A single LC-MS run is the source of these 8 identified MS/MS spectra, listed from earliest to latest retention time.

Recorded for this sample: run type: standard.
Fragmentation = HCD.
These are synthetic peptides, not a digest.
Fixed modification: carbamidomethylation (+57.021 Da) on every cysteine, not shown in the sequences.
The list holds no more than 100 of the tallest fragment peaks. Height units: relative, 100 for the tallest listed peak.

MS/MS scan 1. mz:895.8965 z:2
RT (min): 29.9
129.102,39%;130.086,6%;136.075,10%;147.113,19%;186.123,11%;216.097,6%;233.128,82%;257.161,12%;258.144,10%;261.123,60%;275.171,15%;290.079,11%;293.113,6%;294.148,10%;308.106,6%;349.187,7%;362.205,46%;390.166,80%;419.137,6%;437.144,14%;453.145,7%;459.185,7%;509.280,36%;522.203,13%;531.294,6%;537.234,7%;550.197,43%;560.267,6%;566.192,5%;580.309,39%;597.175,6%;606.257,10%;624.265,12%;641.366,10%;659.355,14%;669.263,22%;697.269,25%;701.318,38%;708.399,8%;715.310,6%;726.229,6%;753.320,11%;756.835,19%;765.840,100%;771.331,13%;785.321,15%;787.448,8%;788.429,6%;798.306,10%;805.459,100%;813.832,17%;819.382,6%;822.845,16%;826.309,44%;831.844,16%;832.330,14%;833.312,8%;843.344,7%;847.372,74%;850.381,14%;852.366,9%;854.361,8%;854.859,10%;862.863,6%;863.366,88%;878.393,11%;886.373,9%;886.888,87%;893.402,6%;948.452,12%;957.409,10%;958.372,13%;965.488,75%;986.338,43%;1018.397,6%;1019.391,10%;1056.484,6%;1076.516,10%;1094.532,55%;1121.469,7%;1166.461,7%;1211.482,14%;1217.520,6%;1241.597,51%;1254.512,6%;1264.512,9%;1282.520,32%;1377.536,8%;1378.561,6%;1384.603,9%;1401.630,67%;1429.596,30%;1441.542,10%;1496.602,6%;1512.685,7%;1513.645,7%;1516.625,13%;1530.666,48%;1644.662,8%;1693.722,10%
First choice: PYECFECPKAFSQK
ID confidence: 99%
Runners-up: none close
Molecular formula: C80H115N19O24S2
Precursor mass error: -1.1 ppm
Measured neutral mass: 1789.778 Da
Interpreted peaks: 147.113 y1 | 275.171 y2 | 362.205 y3 | 580.309 y5 | 708.399 y6 | 805.459 y7 | 965.488 y8 | 1094.532 y9 | 1241.597 y10 | 1401.630 y11 | 701.318 y11^2 | 1530.666 y12 | 765.840 y12^2 | 1693.722 y13 | 847.372 y13^2 | 261.123 b2 | 390.166 b3 | 550.197 b4 | 697.269 b5 | 826.309 b6 | 986.338 b7 | 1211.482 b9 | 1282.520 b10 | 1429.596 b11 | 1516.625 b12 | 822.845 b13^2 | 129.102 y1-H2O | 130.086 y1-NH3 | 257.161 y2-H2O | 258.144 y2-NH3 | 787.448 y7-H2O | 788.429 y7-NH3 | 948.452 y8-NH3 | 1076.516 y9-H2O | 1384.603 y11-NH3 | 1513.645 y12-NH3 | 756.835 y12-H2O^2 | 1264.512 b10-H2O | 813.832 b13-H2O^2 | 233.128 a2 | 522.203 a4 | 886.888 precursor-H2O^2 | 216.097 SQ internal | 290.079 EC internal | 293.113 YE internal | 308.106 CF internal | 453.145 YEC internal | 531.294 PKAFS internal | 566.192 ECFE internal | 659.355 PKAFSQ internal | 136.075 immonium Y

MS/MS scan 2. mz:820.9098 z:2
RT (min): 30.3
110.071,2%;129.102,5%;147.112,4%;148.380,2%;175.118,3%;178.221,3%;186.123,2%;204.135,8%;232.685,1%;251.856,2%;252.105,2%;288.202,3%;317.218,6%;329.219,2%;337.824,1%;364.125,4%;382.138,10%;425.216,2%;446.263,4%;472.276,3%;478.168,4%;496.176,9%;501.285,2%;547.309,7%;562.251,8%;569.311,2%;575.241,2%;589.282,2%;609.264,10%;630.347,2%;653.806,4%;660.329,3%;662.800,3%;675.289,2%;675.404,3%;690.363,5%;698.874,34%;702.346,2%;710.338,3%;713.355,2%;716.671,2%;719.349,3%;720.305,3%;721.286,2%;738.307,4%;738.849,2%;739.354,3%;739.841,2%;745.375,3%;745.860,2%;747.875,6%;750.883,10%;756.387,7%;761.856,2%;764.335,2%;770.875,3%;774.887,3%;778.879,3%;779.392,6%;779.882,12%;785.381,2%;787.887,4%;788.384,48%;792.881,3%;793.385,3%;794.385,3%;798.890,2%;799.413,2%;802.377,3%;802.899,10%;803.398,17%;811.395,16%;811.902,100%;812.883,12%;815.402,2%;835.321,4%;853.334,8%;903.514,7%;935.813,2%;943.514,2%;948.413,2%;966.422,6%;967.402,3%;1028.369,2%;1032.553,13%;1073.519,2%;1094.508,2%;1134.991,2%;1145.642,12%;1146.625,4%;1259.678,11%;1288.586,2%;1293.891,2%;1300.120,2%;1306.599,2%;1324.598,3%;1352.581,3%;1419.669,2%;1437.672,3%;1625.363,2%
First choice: EDHNLEDLKTELGK
ID confidence: 99%
Runners-up: none close
Molecular formula: C69H113N19O27
Precursor mass error: -0.2 ppm
Measured neutral mass: 1639.805 Da
Interpreted peaks: 147.112 y1 | 204.135 y2 | 317.218 y3 | 446.263 y4 | 547.309 y5 | 675.404 y6 | 903.514 y8 | 1032.553 y9 | 1145.642 y10 | 1259.678 y11 | 630.347 y11^2 | 698.874 y12^2 | 756.387 y13^2 | 382.138 b3 | 496.176 b4 | 609.264 b5 | 738.307 b6 | 853.334 b7 | 966.422 b8 | 1094.508 b9 | 1324.598 b11 | 662.800 b11^2 | 1437.672 b12 | 719.349 b12^2 | 129.102 y1-H2O | 186.123 y2-H2O | 690.363 y12-NH3^2 | 747.875 y13-NH3^2 | 364.125 b3-H2O | 478.168 b4-H2O | 720.305 b6-H2O | 721.286 b6-NH3 | 835.321 b7-H2O | 948.413 b8-H2O | 589.282 b10-H2O^2 | 1306.599 b11-H2O | 653.806 b11-H2O^2 | 1419.669 b12-H2O | 710.338 b12-H2O^2 | 738.849 b13-H2O^2 | 739.354 b13-NH3^2 | 811.902 precursor-H2O^2 | 472.276 LKTE internal | 110.071 immonium H

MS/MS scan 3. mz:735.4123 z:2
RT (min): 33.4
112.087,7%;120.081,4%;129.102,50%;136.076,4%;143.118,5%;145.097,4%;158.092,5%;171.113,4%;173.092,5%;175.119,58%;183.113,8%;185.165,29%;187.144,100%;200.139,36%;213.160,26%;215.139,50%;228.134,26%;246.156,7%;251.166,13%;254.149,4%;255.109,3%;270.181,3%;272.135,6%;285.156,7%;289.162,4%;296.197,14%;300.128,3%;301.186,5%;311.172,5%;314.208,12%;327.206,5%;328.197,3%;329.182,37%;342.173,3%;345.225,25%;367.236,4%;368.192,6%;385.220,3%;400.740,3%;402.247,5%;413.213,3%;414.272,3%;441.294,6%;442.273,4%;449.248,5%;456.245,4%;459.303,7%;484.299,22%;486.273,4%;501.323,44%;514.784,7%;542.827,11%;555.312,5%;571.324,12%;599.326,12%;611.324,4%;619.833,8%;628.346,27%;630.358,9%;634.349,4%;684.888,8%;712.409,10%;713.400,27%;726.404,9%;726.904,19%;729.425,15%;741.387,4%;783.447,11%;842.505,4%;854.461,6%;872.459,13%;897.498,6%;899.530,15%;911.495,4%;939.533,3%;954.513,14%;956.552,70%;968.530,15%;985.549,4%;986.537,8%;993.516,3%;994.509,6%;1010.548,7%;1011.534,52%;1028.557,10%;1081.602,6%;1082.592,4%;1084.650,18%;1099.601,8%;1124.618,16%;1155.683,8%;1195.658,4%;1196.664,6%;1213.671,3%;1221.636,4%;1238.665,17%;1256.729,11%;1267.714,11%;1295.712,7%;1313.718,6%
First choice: TLNLGGNALDRVAR
ID confidence: 99%
Runners-up: none close
Molecular formula: C61H108N22O20
Precursor mass error: -0.7 ppm
Measured neutral mass: 1468.810 Da
Interpreted peaks: 175.119 y1 | 246.156 y2 | 345.225 y3 | 501.323 y4 | 400.740 y7^2 | 486.273 y9^2 | 1028.557 y10 | 514.784 y10^2 | 571.324 y11^2 | 628.346 y12^2 | 684.888 y13^2 | 215.139 b2 | 329.182 b3 | 741.387 b8 | 1295.712 b13 | 158.092 y1-NH3 | 328.197 y3-NH3 | 484.299 y4-NH3 | 599.326 y5-NH3 | 712.409 y6-NH3 | 783.447 y7-NH3 | 897.498 y8-NH3 | 449.248 y8-NH3^2 | 954.513 y9-NH3 | 1010.548 y10-H2O | 1011.534 y10-NH3 | 1124.618 y11-NH3 | 1238.665 y12-NH3 | 619.833 y12-NH3^2 | 311.172 b3-H2O | 187.144 a2 | 301.186 a3 | 1267.714 a13 | 726.404 precursor-H2O^2 | 726.904 precursor-NH3^2 | 143.118 LG-CO internal | 171.113 LG internal | 200.139 LN-CO internal | 228.134 LN internal | 272.135 DR internal | 285.156 NLG internal | 300.128 GGNA internal | 385.220 LDR internal | 112.087 immonium R-NH3

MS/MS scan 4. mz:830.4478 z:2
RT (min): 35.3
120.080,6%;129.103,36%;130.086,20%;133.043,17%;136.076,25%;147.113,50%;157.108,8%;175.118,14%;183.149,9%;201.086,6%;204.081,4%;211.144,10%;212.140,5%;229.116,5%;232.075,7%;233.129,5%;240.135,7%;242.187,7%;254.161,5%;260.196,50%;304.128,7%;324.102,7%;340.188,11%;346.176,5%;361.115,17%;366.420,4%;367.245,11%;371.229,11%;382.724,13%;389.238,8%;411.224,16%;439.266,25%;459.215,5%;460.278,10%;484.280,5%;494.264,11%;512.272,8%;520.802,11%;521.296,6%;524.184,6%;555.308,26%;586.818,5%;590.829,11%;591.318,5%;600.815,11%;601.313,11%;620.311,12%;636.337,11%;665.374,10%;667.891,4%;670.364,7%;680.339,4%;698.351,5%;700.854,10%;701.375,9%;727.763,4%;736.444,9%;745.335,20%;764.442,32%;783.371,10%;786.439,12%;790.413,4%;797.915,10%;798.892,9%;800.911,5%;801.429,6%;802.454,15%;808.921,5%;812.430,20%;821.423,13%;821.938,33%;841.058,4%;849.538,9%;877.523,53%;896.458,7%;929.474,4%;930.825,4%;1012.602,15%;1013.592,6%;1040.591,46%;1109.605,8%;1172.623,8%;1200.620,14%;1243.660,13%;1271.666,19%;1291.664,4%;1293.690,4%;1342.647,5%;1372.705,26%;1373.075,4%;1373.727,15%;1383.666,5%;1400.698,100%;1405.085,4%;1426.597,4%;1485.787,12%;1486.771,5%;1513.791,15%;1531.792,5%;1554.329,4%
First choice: RPLPSNVLYCAEIK
ID confidence: 99%
Runners-up: none close
Molecular formula: C74H122N20O21S
Precursor mass error: -0.2 ppm
Measured neutral mass: 1658.881 Da
Interpreted peaks: 147.113 y1 | 260.196 y2 | 389.238 y3 | 460.278 y4 | 620.311 y5 | 783.371 y6 | 896.458 y7 | 254.161 b2 | 367.245 b3 | 665.374 b6 | 764.442 b7 | 382.724 b7^2 | 877.523 b8 | 439.266 b8^2 | 1040.591 b9 | 520.802 b9^2 | 1200.620 b10 | 600.815 b10^2 | 1271.666 b11 | 636.337 b11^2 | 1400.698 b12 | 700.854 b12^2 | 1513.791 b13 | 129.103 y1-H2O | 130.086 y1-NH3 | 242.187 y2-H2O | 371.229 y3-H2O | 1485.787 y13-H2O | 1486.771 y13-NH3 | 1383.666 b12-NH3 | 736.444 a7 | 1172.623 a10 | 1243.660 a11 | 1372.705 a12 | 821.938 precursor-NH3^2 | 183.149 PL-CO internal | 201.086 AE internal | 204.081 CA-CO internal | 211.144 PL internal | 232.075 CA internal | 324.102 YC internal | 361.115 CAE internal | 524.184 YCAE internal | 133.043 immonium C(cam) | 136.076 immonium Y | 601.313 b10^2+i

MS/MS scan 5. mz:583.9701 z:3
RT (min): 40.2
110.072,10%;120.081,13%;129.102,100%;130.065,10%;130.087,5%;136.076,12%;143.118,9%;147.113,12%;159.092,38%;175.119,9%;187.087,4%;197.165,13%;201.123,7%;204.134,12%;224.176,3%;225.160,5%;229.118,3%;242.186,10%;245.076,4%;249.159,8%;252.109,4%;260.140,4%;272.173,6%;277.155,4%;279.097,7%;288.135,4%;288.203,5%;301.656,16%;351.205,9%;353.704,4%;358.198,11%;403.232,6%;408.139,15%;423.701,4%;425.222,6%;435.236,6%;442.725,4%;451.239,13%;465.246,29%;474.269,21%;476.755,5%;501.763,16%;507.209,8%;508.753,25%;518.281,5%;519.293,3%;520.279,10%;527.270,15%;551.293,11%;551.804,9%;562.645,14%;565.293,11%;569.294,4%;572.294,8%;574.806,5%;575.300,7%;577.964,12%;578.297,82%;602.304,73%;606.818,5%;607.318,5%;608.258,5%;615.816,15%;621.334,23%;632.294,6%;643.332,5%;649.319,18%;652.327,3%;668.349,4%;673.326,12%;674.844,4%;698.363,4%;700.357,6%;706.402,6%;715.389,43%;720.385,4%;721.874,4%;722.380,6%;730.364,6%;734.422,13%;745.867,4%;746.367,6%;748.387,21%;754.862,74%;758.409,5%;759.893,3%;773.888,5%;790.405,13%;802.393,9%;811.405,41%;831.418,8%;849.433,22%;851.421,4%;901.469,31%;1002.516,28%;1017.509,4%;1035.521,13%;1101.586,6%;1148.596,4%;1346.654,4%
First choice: KIYDEVTWLHNFGK
ID confidence: 99%
Runners-up: none close
Molecular formula: C83H120N20O22
Precursor mass error: -0.1 ppm
Measured neutral mass: 1748.888 Da
Interpreted peaks: 147.113 y1 | 204.134 y2 | 351.205 y3 | 465.246 y4 | 602.304 y5 | 301.656 y5^2 | 715.389 y6 | 358.198 y6^2 | 901.469 y7 | 451.239 y7^2 | 1002.516 y8 | 501.763 y8^2 | 1101.586 y9 | 551.293 y9^2 | 615.816 y10^2 | 673.326 y11^2 | 754.862 y12^2 | 811.405 y13^2 | 242.186 b2 | 520.279 b4 | 649.319 b5 | 748.387 b6 | 849.433 b7 | 425.222 b7^2 | 1035.521 b8 | 1148.596 b9 | 574.806 b9^2 | 643.332 b10^2 | 700.357 b11^2 | 773.888 b12^2 | 802.393 b13^2 | 129.102 y1-H2O | 130.087 y1-NH3 | 698.363 y6-NH3 | 442.725 y7-NH3^2 | 606.818 y10-H2O^2 | 224.176 b2-H2O | 225.160 b2-NH3 | 632.294 b5-NH3 | 831.418 b7-H2O | 1017.509 b8-H2O | 577.964 precursor-H2O^3 | 578.297 precursor-NH3^3 | 201.123 VT internal | 229.118 EV internal | 245.076 DE internal | 249.159 IY-CO internal | 252.109 HN internal | 260.140 TW-CO internal | 277.155 IY internal | 279.097 YD internal | 288.135 TW internal | 408.139 YDE internal | 507.209 YDEV internal | 110.072 immonium H | 120.081 immonium F | 136.076 immonium Y | 159.092 immonium W | 607.318 y10-H2O^2+i

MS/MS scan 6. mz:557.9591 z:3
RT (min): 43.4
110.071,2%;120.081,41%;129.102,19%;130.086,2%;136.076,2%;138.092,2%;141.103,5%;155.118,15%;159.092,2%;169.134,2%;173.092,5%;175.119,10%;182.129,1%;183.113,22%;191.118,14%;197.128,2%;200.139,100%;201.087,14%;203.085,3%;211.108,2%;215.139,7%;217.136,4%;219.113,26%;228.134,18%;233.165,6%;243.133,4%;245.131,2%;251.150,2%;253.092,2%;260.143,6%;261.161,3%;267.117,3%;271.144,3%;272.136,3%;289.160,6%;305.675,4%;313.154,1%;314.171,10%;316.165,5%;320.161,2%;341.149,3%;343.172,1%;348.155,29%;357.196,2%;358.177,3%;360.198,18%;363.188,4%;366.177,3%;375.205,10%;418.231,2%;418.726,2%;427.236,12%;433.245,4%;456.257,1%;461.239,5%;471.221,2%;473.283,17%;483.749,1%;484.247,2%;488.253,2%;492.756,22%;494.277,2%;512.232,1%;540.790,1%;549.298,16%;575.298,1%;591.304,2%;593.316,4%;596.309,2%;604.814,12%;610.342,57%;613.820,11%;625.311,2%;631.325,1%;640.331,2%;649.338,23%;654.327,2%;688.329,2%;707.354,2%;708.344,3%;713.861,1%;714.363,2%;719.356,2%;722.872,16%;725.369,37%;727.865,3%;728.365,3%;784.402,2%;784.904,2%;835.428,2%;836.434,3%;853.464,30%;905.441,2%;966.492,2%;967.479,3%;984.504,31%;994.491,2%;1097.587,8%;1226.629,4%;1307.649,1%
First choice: NLFAEIMKDHLANR
ID confidence: 99%
Runners-up: none close
Molecular formula: C73H118N22O21S
Precursor mass error: -0.5 ppm
Measured neutral mass: 1670.855 Da
Interpreted peaks: 175.119 y1 | 289.160 y2 | 360.198 y3 | 473.283 y4 | 610.342 y5 | 305.675 y5^2 | 725.369 y6 | 363.188 y6^2 | 853.464 y7 | 427.236 y7^2 | 984.504 y8 | 492.756 y8^2 | 1097.587 y9 | 549.298 y9^2 | 1226.629 y10 | 613.820 y10^2 | 649.338 y11^2 | 722.872 y12^2 | 228.134 b2 | 375.205 b3 | 272.136 y2-NH3 | 343.172 y3-NH3 | 456.257 y4-NH3 | 593.316 y5-NH3 | 707.354 y6-H2O | 708.344 y6-NH3 | 836.434 y7-NH3 | 418.231 y7-H2O^2 | 418.726 y7-NH3^2 | 966.492 y8-H2O | 967.479 y8-NH3 | 483.749 y8-H2O^2 | 484.247 y8-NH3^2 | 540.790 y9-NH3^2 | 604.814 y10-H2O^2 | 640.331 y11-H2O^2 | 713.861 y12-H2O^2 | 714.363 y12-NH3^2 | 211.108 b2-NH3 | 357.196 b3-H2O | 358.177 b3-NH3 | 200.139 a2 | 173.092 AE-CO internal | 191.118 FA-CO internal | 201.087 AE internal | 215.139 EI-CO internal | 217.136 IM-CO internal | 219.113 FA internal | 233.165 LF-CO internal | 243.133 EI internal | 245.131 IM internal | 251.150 HL internal | 253.092 DH internal | 260.143 MK internal | 261.161 LF internal | 314.171 AEI internal | 348.155 FAE internal | 366.177 DHL internal | 461.239 LFAE internal | 488.253 IMKD internal | 512.232 MKDH internal | 110.071 immonium H | 120.081 immonium F

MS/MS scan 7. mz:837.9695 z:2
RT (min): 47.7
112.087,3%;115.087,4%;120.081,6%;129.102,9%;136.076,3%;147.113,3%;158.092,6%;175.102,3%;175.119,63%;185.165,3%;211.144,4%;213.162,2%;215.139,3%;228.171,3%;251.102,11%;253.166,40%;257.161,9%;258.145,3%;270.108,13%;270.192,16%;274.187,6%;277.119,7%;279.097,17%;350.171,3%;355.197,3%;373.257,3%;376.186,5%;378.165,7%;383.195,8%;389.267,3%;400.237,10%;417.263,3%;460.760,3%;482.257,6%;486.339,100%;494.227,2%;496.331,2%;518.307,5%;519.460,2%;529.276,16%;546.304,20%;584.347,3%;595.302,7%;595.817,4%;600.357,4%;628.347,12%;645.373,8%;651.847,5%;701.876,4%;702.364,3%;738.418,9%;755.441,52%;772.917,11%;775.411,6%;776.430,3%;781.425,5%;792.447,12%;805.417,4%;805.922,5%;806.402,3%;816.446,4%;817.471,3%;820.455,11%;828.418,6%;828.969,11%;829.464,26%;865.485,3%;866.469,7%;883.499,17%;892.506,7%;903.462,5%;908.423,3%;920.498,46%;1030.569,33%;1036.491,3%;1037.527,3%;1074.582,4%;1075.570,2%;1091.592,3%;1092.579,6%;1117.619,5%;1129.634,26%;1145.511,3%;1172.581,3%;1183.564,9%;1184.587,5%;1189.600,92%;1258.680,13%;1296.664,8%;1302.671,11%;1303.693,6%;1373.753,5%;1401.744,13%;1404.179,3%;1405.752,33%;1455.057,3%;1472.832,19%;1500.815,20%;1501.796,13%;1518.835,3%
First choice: LRFEVFQPGDLVVR
ID confidence: 99%
Runners-up: none close
Molecular formula: C78H123N21O20
Precursor mass error: -0.5 ppm
Measured neutral mass: 1673.924 Da
Interpreted peaks: 175.119 y1 | 274.187 y2 | 373.257 y3 | 486.339 y4 | 755.441 y7 | 883.499 y8 | 1030.569 y9 | 1129.634 y10 | 1258.680 y11 | 1405.752 y12 | 781.425 y13^2 | 270.192 b2 | 417.263 b3 | 546.304 b4 | 645.373 b5 | 792.447 b6 | 920.498 b7 | 1074.582 b9 | 1189.600 b10 | 595.302 b10^2 | 651.847 b11^2 | 1401.744 b12 | 1500.815 b13 | 158.092 y1-NH3 | 257.161 y2-NH3 | 584.347 y5-NH3 | 738.418 y7-NH3 | 865.485 y8-H2O | 866.469 y8-NH3 | 772.917 y13-NH3^2 | 253.166 b2-NH3 | 400.237 b3-NH3 | 529.276 b4-NH3 | 628.347 b5-NH3 | 775.411 b6-NH3 | 1172.581 b10-NH3 | 389.267 a3 | 518.307 a4 | 892.506 a7 | 1373.753 a12 | 1472.832 a13 | 828.969 precursor-H2O^2 | 829.464 precursor-NH3^2 | 185.165 LV-CO internal | 213.162 LV internal | 270.108 PGD internal | 277.119 FE internal | 376.186 FEV internal | 383.195 PGDL internal | 112.087 immonium R-NH3 | 120.081 immonium F

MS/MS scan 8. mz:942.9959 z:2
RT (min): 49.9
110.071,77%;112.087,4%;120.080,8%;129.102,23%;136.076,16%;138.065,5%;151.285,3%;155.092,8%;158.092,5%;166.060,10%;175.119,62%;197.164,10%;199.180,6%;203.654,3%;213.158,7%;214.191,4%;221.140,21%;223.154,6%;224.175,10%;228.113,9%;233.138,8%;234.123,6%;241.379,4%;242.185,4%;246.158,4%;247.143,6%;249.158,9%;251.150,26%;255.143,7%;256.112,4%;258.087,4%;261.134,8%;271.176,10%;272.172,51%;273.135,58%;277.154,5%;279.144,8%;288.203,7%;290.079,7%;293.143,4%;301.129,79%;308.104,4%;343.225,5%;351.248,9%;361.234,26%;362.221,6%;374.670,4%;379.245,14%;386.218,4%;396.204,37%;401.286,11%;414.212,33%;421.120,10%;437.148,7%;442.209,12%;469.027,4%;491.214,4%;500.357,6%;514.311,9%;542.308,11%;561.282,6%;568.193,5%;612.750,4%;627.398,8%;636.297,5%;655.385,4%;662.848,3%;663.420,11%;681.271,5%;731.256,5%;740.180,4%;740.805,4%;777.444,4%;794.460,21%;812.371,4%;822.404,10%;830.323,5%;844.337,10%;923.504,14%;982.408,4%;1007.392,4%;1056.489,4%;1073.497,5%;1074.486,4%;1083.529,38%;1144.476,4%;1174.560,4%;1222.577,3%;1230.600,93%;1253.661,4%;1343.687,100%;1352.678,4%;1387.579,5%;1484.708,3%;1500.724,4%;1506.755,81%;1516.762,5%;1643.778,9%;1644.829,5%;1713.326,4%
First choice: KIHYIFCEMYVLLR
ID confidence: 99%
Runners-up: none close
Molecular formula: C89H137N21O20S2
Precursor mass error: -0.9 ppm
Measured neutral mass: 1883.977 Da
Interpreted peaks: 175.119 y1 | 288.203 y2 | 401.286 y3 | 500.357 y4 | 663.420 y5 | 794.460 y6 | 923.504 y7 | 1083.529 y8 | 1230.600 y9 | 1343.687 y10 | 1506.755 y11 | 822.404 y12^2 | 242.185 b2 | 379.245 b3 | 542.308 b4 | 655.385 b5 | 1222.577 b9 | 1484.708 b11 | 158.092 y1-NH3 | 271.176 y2-NH3 | 224.175 b2-H2O | 361.234 b3-H2O | 362.221 b3-NH3 | 214.191 a2 | 351.248 a3 | 514.311 a4 | 627.398 a5 | 213.158 VL internal | 223.154 IH-CO internal | 249.158 YI-CO internal | 251.150 IH internal | 273.135 HY-CO internal | 277.154 YI internal | 290.079 CE internal | 301.129 HY internal | 308.104 FC internal | 414.212 IHY internal | 421.120 CEM internal | 437.148 FCE internal | 561.282 HYIF internal | 568.193 FCEM internal | 110.071 immonium H | 112.087 immonium R-NH3 | 120.080 immonium F | 136.076 immonium Y